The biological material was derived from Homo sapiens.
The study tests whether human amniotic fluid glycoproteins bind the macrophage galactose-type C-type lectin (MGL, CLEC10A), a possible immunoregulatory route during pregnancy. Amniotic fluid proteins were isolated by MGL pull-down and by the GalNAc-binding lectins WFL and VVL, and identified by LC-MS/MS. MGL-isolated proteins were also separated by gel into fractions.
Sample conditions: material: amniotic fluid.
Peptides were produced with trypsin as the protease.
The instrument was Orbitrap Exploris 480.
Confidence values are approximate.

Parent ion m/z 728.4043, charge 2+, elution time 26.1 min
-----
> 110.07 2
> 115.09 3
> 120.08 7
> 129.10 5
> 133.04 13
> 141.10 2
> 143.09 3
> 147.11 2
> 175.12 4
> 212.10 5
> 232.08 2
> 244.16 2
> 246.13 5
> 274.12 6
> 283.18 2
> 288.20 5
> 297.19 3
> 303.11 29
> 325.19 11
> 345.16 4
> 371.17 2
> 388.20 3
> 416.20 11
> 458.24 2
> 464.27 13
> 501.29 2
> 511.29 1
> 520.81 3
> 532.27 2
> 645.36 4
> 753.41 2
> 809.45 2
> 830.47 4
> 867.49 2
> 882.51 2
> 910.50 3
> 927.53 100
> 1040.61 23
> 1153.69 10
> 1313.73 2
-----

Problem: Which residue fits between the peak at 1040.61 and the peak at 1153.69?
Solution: The two peaks differ by 113.08; this matches leucine or isoleucine (L/I), residue mass 113.08.

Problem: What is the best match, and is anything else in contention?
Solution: AAC[Carbamidomethyl]LLPK[Carbamidomethyl]LDELR
Estimated confidence: 0.90
Alternatives: none close

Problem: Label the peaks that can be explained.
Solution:
| m/z | ion |
|---|---|
| 927.53 | y7 |
| 303.11 | b3 |
| 1040.61 | y8 |
| 133.04 | immonium C(cam) |
| 464.27 | y7^2+ |
| 1153.69 | y9 |
| 274.12 | int. C[Carbamidomethyl]L |
| 288.20 | y2 |
| 246.13 | int. C[Carbamidomethyl]L-28 |
| 645.36 | y5 |
| 830.47 | y6 |
| 175.12 | y1 |
| 345.16 | int. AC[Carbamidomethyl]L |
| 520.81 | y8^2+ |
| 910.50 | y7-17 |
| 115.09 | a2 |
| 1313.73 | y10 |
| 532.27 | y4 |
| 458.24 | int. AC[Carbamidomethyl]LL |
| 283.18 | int. PK[Carbamidomethyl] |
| 232.08 | int. AC[Carbamidomethyl] |
| 753.41 | int. PK[Carbamidomethyl]LDEL |
| 511.29 | int. PK[Carbamidomethyl]LD |

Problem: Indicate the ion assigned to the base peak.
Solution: m/z 927.53 is assigned as y7, that is, the last 7 residues (PKLDELR), charge 1+.